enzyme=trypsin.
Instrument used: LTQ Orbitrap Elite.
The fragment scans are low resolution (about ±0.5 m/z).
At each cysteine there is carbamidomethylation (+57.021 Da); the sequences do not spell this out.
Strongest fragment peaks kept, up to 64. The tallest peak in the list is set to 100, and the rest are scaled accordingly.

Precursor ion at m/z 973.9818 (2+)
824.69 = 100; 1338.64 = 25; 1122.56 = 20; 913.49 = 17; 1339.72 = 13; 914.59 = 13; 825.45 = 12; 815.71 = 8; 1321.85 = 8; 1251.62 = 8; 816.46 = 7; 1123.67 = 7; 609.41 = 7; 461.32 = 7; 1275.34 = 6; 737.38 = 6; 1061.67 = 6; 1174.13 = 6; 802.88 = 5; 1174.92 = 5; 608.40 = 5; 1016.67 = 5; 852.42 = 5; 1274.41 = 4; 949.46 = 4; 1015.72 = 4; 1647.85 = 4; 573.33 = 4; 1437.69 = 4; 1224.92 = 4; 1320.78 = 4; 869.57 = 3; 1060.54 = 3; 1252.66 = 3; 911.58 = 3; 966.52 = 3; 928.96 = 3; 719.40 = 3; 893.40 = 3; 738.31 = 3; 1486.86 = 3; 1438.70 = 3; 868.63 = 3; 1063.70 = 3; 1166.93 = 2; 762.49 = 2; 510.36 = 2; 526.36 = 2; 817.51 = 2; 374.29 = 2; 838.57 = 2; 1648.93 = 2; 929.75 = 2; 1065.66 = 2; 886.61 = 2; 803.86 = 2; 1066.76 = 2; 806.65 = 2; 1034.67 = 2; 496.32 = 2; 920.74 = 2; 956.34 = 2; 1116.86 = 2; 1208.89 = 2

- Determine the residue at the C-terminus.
  R = arginine.

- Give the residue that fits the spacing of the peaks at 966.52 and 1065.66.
  A difference of 99.14 is observed; it matches valine (V), residue mass 99.07.

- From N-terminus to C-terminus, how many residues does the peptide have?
  17 amino acid residues.

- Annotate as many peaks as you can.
  y3+ = 374.29; y4+ = 461.32; y5+ = 608.40; y6+ = 737.38; y7+ = 852.42; y8+ = 966.52; y9+ = 1065.66; y10+ = 1122.56; y11+ = 1251.62; y12+ = 1338.64; y13+ = 1437.69; y15+ = 1647.85; y15++ = 824.69; b4+ = 510.36; b5+ = 609.41; b7+ = 825.45; b12+ = 1339.72; b13+ = 1486.86; y8-NH3+ = 949.46; y6+ M+1 = 738.31; y10+ M+1 = 1123.67; y11+ M+1 = 1252.66; y13+ M+1 = 1438.70; y15+ M+1 = 1648.93

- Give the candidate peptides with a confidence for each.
    WLPLVSEGVNDEFSAQR: near certain

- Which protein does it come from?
  Uncharacterized protein (Tb05.45E22.690, Q57Z13), residues 263 to 279.

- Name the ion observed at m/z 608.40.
  The m/z 608.40 peak is y5+, meaning the last 5 residues (FSAQR), charge 1+.